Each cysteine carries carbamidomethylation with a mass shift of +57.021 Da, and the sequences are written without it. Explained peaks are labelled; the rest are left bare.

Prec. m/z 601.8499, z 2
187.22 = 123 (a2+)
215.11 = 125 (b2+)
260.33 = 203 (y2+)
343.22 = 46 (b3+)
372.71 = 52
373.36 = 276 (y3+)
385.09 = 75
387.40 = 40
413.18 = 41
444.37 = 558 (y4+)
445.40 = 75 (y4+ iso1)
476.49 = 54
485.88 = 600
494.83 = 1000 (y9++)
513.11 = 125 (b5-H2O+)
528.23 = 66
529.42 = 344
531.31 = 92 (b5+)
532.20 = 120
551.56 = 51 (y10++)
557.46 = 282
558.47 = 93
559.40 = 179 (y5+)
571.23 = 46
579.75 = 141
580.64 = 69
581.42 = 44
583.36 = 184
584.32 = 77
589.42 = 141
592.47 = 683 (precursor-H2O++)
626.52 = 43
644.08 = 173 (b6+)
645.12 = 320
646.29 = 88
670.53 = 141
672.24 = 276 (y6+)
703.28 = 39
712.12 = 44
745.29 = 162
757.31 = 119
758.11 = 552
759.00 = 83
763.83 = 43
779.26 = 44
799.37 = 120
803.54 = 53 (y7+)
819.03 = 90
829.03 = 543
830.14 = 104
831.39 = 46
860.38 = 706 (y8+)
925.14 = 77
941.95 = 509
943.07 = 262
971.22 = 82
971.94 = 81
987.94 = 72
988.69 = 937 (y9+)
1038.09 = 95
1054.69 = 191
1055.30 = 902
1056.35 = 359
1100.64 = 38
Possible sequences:
1. TIQGMLDAILK: highly likely, 90%
Modified residues: none | Calculated monoisotopic mass: 1201.6740 Da | Mass error: +9.3 ppm | Explained intensity: 42% | Backbone bonds with an ion: 9 of 10 | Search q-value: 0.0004 | Neutral mass: 1201.685 Da | Termini: one end was not made by the enzyme

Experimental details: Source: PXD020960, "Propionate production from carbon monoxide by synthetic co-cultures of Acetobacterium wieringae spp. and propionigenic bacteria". Species listed for the study: Acetobacterium wieringae and Anaerotignum neopropionicum DSM 3847. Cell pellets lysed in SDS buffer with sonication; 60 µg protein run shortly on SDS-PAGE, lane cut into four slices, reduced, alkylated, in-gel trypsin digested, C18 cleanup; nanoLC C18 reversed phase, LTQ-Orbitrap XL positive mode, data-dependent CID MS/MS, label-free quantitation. Recorded for this sample: strain: Acetobacterium wieringae strain JM + Anaerotignum neopropionicum DSM 3847; material: cell pellet; treatment: carbon monoxide with 20 mM acetate; medium: basal medium with 1 mM formate, 0.1 g/L yeast extract, 20 mM acetate, CO/N2/CO2 (50:30:20) headspace; time: day 15; extract: SDS lysate, in-gel trypsin digest; fraction: gel slice 1. The proteins underwent trypsin digestion. Fragmentation: CID. Low-resolution MS/MS; allow 0.5 m/z on fragment masses.